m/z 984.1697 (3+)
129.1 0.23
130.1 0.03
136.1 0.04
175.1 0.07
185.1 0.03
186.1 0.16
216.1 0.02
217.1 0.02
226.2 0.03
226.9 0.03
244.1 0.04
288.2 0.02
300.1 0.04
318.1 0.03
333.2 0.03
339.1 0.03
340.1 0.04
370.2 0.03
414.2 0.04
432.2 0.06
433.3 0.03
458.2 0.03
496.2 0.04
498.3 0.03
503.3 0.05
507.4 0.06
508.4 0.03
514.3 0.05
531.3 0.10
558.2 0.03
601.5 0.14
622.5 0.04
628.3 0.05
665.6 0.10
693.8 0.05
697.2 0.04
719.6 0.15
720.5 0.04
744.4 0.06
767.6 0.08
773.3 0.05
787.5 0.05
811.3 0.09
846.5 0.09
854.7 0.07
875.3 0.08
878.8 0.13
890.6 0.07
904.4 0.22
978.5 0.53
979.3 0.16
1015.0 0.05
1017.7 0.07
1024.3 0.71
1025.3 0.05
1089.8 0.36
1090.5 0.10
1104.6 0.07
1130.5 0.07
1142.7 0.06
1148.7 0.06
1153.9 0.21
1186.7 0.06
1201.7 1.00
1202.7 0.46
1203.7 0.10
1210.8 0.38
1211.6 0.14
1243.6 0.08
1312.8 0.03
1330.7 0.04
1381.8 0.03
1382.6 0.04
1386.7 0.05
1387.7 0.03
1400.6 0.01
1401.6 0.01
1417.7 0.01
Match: STENVNKMPELSSFGKPSSSVQGTGLIR (99%)
Modified residues: none
Elemental formula: C125H208N36O44S
Calculated monoisotopic mass: 2949.4866 Da
Matched intensity: 69%
Bond coverage: 19 of 27
From protein: Rho GTPase-activating protein 12 (Arhgap12, Q8C0D4)
Protein positions: 101-128
Protein's organism: Mus musculus
Measured neutral mass: 2949.487 Da
Residues the ladder does not order: S1-T2, P9-E10, S19-V21, Q22-L26
Labelled peaks:
- 175.1: y1
- 288.2: y2
- 744.4: y7
- 1017.7: y10
- 1104.6: y11
- 1201.7: y12
- 601.5: y12^2+
- 665.6: y13^2+
- 1386.7: y14
- 767.6: y15^2+
- 854.7: y17^2+
- 1024.3: y20^2+
- 1089.8: y21^2+
- 1153.9: y22^2+
- 1210.8: y23^2+
- 878.8: y25^3+
- 1381.8: y26^2+
- 318.1: b3
- 432.2: b4
- 531.3: b5
- 773.3: b7
- 904.4: b8
- 1130.5: b10
- 1243.6: b11
- 622.5: b11^2+
- 1330.7: b12
- 1417.7: b13
- 875.3: b16^2+
- 414.2: b4-18
- 514.3: b5-17
- 628.3: b6-17
- 811.3: y16^2+ or b15^2+
- 978.5: parent-18^3+
- 1202.7: y12 isotope
- 1387.7: y14 isotope

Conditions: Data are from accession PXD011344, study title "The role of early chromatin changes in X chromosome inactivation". Taxon: Mus musculus. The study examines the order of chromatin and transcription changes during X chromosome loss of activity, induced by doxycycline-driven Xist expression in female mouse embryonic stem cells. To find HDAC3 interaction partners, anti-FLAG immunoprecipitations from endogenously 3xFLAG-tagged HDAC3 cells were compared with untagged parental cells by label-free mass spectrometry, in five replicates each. Digestion was done with trypsin. Instrument: Orbitrap Fusion (fragmentation by HCD). Expect fragment mass errors of up to 0.5 m/z.